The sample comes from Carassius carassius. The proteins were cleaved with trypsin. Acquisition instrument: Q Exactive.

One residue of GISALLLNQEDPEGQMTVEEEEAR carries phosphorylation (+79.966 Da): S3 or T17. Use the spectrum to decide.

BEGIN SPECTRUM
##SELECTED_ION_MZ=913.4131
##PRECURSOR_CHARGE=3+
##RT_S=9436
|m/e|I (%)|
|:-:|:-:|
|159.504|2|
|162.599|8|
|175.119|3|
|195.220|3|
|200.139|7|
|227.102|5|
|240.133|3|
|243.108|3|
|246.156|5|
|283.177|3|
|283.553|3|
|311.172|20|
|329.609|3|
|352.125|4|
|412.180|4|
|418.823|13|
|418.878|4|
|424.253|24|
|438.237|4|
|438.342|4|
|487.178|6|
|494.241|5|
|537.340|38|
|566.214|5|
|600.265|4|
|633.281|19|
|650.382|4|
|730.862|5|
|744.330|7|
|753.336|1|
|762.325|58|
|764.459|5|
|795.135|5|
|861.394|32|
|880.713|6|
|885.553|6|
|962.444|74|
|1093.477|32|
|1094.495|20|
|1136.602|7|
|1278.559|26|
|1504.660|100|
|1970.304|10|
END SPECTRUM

Modified at S3: GIS(ph)ALLLNQEDPEGQMTVEEEEAR. S3 accounts for y8 at 962.444, y9 at 1093.477 and y13 at 1504.660, which T17 cannot do.

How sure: 99%
Peak identities: y1 175.119; internal-PE 227.102; b3-98 240.133; internal-NQ 243.108; y2 246.156; b4-98 311.172; internal-IS(ph)A 352.125; internal-PEGQ 412.180; b5-98 424.253; internal-NQED 487.178; b6-98 537.340; y5 633.281; y6 762.325; b8-98 764.459; y7 861.394; y8 962.444; y9 1093.477; b11-98 1136.602; y11 1278.559; y13 1504.660